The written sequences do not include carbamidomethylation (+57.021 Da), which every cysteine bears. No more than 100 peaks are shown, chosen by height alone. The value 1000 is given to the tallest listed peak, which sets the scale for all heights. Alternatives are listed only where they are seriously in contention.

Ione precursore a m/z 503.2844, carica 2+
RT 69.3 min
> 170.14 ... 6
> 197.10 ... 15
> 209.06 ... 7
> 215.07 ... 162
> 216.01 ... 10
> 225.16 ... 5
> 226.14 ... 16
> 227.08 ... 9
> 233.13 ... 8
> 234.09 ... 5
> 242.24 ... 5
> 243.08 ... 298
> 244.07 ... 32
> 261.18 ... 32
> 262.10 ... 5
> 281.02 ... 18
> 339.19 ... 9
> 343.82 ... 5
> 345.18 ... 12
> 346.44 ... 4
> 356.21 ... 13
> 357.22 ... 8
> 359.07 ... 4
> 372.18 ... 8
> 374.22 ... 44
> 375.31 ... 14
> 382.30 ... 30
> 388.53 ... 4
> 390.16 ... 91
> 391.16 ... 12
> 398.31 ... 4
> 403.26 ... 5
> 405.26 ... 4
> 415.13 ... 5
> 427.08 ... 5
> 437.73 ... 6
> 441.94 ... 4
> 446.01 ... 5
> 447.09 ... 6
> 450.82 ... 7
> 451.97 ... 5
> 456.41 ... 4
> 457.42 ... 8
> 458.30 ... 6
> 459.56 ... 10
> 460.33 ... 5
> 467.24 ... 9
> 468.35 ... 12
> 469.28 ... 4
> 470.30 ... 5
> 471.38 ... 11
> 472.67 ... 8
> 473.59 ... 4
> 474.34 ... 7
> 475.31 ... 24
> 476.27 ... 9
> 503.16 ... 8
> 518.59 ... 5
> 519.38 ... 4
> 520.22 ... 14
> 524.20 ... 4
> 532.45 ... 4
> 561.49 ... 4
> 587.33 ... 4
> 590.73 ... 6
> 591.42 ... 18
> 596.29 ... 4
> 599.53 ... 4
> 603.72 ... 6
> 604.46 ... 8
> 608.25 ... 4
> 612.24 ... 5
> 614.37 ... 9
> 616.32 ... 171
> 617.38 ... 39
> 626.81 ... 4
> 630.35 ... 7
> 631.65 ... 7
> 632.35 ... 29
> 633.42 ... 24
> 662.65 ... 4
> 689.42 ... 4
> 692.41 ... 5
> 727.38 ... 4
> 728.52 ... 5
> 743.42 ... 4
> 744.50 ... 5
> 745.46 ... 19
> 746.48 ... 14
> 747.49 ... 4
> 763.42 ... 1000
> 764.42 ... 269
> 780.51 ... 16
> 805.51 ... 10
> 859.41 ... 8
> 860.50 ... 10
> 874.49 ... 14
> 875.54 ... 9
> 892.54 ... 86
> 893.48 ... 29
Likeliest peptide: IEFIEINK
Match probability: 99%
Modified residues: none | Molecular formula: C47H76N10O14 | Monoisotopic mass: 1004.5542 Da | Precursor error: -0.0 ppm | Protein: Serine protease, subtilase family active site (mhp287, Q601B5) | Species: Mesomycoplasma hyopneumoniae | Precursor neutral mass: 1004.554 Da | Order not shown by the fragments: I4-E5, N7-K8
Assignments:
| m/z | ion |
|---|---|
| 215.07 | a2+ |
| 243.08 | b2+ |
| 261.18 | y2+ |
| 374.22 | y3+ |
| 375.31 | y3+ isotope |
| 382.30 | y6++ |
| 390.16 | b3+ |
| 391.16 | b3+ isotope |
| 475.31 | a4+ |
| 616.32 | y5+ |
| 617.38 | y5+ isotope |
| 632.35 | b5+ |
| 763.42 | y6+ |
| 764.42 | y6+ isotope |
| 892.54 | y7+ |
| 893.48 | y7+ isotope |

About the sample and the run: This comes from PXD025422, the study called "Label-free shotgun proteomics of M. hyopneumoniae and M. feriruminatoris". Organisms in this study: Mesomycoplasma hyopneumoniae 232 and Mycoplasma feriruminatoris. The sample: strain: 232; material: cells; medium: Hayflick medium without glucose with 0.5% sodium pyruvate; time: 48 h growth. Proteolytic enzyme: trypsin. Spectra were recorded on LTQ Orbitrap Velos using CID fragmentation. Fragment tolerance: 0.5 m/z.